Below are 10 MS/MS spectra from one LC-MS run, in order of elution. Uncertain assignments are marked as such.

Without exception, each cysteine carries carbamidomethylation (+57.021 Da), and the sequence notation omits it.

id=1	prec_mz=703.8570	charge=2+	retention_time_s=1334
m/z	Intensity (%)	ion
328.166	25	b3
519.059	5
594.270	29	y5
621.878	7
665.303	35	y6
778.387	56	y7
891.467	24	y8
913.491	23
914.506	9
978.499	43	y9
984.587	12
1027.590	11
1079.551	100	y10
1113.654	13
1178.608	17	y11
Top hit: NNVTSIIAGCTSR(+14.02)
Match probability: 0.85
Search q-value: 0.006
Stretches of unproven order: G9-R13

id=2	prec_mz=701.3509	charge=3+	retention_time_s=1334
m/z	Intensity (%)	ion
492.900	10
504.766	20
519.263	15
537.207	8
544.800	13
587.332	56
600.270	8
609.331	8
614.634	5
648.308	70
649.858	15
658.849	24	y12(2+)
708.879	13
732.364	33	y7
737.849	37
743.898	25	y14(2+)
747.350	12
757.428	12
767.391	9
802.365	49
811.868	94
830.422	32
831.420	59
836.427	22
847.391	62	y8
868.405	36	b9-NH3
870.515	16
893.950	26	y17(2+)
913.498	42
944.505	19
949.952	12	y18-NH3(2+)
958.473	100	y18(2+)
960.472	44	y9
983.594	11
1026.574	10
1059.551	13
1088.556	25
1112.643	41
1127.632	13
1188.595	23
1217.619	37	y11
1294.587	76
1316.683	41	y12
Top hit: SVEDANAVVEKLN(+0.98)GNTVEGR
Match probability: 0.98
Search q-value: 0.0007
Stretches of unproven order: S1-V2, D4-N6, A7-V8, E10-K11, G14-R20

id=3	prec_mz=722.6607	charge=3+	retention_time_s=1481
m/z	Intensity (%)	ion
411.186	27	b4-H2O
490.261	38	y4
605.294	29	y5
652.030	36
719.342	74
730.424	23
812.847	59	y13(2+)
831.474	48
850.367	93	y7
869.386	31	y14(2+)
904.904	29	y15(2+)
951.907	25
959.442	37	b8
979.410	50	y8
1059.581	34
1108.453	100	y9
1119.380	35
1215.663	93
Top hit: EVEAIKD(+14.02)CVEEMNDTVDR
Match probability: 0.45
Lower-ranked matches: EVEAIK(+14.02)DCVEEMNDTVDR (confidence 0.45)

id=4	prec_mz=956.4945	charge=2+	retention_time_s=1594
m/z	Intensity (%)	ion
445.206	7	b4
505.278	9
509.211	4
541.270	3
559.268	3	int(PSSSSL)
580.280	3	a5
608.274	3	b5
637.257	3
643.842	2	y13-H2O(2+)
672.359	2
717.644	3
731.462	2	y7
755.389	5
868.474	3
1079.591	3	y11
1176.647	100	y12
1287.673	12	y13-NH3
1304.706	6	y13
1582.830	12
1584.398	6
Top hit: MVVDYQPSSSSLITIGSK
Match probability: 0.90
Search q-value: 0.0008
Stretches of unproven order: M1-D4, L12-K18

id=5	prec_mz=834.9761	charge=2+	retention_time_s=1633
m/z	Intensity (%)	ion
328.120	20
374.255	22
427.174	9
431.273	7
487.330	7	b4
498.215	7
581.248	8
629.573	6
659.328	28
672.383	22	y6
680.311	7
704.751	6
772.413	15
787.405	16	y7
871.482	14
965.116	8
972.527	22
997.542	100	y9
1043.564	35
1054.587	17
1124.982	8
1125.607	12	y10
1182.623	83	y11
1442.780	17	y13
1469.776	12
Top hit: IIFIGQPIN(+0.98)AQVAQR
Match probability: 0.90
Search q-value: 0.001
Stretches of unproven order: F3-I4, P7-I8, A10-R15

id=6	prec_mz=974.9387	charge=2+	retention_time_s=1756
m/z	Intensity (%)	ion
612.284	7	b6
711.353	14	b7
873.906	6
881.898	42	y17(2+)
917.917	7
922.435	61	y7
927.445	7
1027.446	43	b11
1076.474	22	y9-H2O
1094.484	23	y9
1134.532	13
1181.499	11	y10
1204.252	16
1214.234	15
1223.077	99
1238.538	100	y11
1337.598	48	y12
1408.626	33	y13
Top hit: WPGAEAVGSGDPLE(+14.02)DFCK
Match probability: 0.20
Lower-ranked matches: WPGAEAVGSGDPLED(+14.02)FCK (confidence 0.15)

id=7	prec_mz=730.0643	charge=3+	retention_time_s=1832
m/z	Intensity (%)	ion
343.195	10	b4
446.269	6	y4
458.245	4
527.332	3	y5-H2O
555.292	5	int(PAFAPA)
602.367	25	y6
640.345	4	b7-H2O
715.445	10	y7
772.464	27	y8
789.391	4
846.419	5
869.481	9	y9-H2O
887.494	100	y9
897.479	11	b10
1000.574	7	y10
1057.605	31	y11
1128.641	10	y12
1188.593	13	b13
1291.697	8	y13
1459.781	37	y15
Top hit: AAVTPAFAPAYAGIN(+0.98)GLGVSLAR
Match probability: 0.99
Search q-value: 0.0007
Stretches of unproven order: A1-T4, P5-A8, P9-A10, G18-V19, S20-R23

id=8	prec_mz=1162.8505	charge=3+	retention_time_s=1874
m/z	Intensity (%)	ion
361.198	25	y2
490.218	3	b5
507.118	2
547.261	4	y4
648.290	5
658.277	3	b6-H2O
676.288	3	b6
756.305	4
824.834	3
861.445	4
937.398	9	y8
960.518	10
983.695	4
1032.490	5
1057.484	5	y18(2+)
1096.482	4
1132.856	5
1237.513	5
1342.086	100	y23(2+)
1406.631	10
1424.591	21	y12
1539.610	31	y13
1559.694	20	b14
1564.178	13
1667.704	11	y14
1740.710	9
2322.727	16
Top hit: SLSDSWKPLEDDADLFKDCVNNSTSDADWR
Match probability: 0.90
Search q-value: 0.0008
Stretches of unproven order: S1-S5, P8-D12, A13-D14, L15-F16, C19-N22, S23-D26, A27-D28, W29-R30

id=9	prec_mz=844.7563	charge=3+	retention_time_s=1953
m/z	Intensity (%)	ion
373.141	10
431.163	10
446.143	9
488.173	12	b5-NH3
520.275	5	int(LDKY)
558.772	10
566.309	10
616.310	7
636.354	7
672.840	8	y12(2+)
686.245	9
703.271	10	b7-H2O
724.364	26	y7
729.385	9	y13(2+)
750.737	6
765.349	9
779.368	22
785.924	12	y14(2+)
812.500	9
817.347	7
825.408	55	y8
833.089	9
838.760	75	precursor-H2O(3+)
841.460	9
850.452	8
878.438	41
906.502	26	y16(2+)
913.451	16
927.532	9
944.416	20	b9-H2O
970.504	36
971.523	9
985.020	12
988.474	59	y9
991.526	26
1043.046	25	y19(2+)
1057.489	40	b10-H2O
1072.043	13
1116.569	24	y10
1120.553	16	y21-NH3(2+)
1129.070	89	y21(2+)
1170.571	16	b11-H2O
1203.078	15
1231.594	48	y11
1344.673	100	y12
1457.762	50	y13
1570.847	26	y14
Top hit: QFN(+0.98)GGSELQLILDKYTGTGFQSK
Match probability: 0.98
Stretches of unproven order: Q1-F2, N3-G4, G5-E7, L8-Q9, G17-K23

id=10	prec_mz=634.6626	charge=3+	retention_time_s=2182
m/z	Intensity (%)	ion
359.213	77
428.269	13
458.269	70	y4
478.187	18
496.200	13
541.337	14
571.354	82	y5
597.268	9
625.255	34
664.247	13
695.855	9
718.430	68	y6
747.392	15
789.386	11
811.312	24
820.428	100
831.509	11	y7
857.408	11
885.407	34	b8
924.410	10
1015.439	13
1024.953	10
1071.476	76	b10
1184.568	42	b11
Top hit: LFFGGPLEEGLFLVSPR with an aluminium ion in place of three protons (+23.958 Da) (unlocalised)
Match probability: 0.40

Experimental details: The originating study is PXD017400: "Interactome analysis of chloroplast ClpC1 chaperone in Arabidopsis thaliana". Sampled organism(s): Arabidopsis thaliana. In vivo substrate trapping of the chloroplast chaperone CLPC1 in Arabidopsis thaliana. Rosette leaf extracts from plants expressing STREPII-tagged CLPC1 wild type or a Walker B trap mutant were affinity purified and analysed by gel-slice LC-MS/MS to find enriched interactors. Sample conditions: material: rosette leaf, StrepTactin affinity eluate. Digest: trypsin. Measured on Q Exactive.